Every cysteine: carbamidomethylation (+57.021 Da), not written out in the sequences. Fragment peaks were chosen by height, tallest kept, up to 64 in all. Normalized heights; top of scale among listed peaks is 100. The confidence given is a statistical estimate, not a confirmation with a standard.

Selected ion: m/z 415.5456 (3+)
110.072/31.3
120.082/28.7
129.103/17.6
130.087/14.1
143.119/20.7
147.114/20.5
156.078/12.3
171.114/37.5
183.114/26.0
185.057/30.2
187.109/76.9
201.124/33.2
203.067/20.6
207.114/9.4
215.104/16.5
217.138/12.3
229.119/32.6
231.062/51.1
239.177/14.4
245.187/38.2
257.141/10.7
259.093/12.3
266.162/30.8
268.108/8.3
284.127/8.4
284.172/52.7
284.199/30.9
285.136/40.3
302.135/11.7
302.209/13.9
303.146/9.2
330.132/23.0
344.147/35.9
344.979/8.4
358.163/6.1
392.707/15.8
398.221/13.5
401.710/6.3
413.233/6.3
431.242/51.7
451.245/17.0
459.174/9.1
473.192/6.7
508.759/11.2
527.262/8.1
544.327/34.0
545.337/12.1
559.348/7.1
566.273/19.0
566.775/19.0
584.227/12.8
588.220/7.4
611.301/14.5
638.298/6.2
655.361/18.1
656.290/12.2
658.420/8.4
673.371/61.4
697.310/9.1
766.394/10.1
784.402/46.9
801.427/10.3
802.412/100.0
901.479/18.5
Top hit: LDDVQ[Deamidated]EIFHK
Confidence: near certain, 99%
Chemical formula: C56H85N13O19 | Calculated mass: 1243.6085 Da | Backbone bonds with an ion: 9 of 9 | From protein: Probable guanine nucleotide exchange factor MCF2L2 (MCF2L2, Q86YR7) | Position in protein: 509-518 | Precursor neutral mass: 1243.615 Da | Order not fixed by the main ion series: none
Assignments: 110.07 -> imm H; 120.08 -> imm F; 129.10 -> y1-H2O+; 130.09 -> y1-NH3+; 147.11 -> y1+; 187.11 -> internal DV-CO; 201.12 -> a2+; 203.07 -> internal DD-CO; 215.10 -> internal DV; 229.12 -> b2+; 231.06 -> internal DD; 257.14 -> internal FH-CO; 259.09 -> internal Q[Deamidated]E; 266.16 -> y2-H2O+; 284.17 -> y2+; 285.14 -> internal FH; 330.13 -> internal DDV; 344.15 -> b3+; 358.16 -> internal VQ[Deamidated]E; 392.71 -> y6-H2O++; 398.22 -> internal IFH; 401.71 -> y6++; 413.23 -> y3-H2O+; 431.24 -> y3+; 451.25 -> y7++; 459.17 -> internal DDVQ[Deamidated]; 473.19 -> internal DVQ[Deamidated]E; 508.76 -> y8++; 527.26 -> internal EIFH; 544.33 -> y4+; 566.27 -> y9++; 566.78 -> y9++ 13C; 655.36 -> y5-H2O+; 673.37 -> y5+; 784.40 -> y6-H2O+; 802.41 -> y6+; 901.48 -> y7+

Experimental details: Sample from Homo sapiens. Digest: trypsin. The data were collected using HCD fragmentation.